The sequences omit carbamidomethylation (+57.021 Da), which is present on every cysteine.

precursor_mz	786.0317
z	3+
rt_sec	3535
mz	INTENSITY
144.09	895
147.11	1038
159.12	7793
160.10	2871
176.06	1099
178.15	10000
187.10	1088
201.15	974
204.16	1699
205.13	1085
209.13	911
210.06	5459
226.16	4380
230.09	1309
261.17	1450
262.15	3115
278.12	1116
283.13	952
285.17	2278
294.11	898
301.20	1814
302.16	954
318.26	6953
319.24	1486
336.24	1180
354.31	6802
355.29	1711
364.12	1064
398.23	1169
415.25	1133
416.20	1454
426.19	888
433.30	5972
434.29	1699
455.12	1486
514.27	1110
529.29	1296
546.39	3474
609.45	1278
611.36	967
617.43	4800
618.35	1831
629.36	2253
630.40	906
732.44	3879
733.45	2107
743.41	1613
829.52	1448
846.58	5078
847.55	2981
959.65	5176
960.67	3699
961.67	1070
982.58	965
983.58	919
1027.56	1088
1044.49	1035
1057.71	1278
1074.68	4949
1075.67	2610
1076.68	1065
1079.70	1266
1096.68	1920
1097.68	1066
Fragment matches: 147.11 [y1 +K] | 204.16 [y2 +G] | 261.17 [y3 +G] | 318.26 [y4 +G] | 433.30 [y5 +D] | 546.39 [y6 +L] | 617.43 [y7 +A] | 732.44 [y8 +D] | 846.58 [y9 +N] | 959.65 [y10 +L] | 1074.68 [y11 +D] | 354.31 [b3 +PKQ] | 609.45 [b6 +PGT] | 982.58 [b10] | 301.20 [y4-NH3] | 415.25 [y5-H2O] | 226.16 [b2 or b4++] | 1096.68 [b11 or b22-H2O++] | 159.12 [W immonium] | 355.29 [b3 13C] | 618.35 [y7 13C] | 733.45 [y8 13C] | 847.55 [y9 13C] | 960.67 [y10 13C] | 1075.67 [y11 13C]
Assignment: PKQPGTSGNDNWDLNDALDGGGK - firm
Elemental formula: C98H150N30O38
Precursor error: +0.2 ppm
Backbone bonds with an ion: 14 of 22
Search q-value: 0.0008
Peptide ends: one end was not made by the enzyme
Order not fixed by the main ion series: P1-Q3, P4-T6, S7-D10, N11-W12

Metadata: For digestion, trypsin was used. MS/MS fragmentation: HCD. Expect fragment mass errors of up to 0.5 m/z.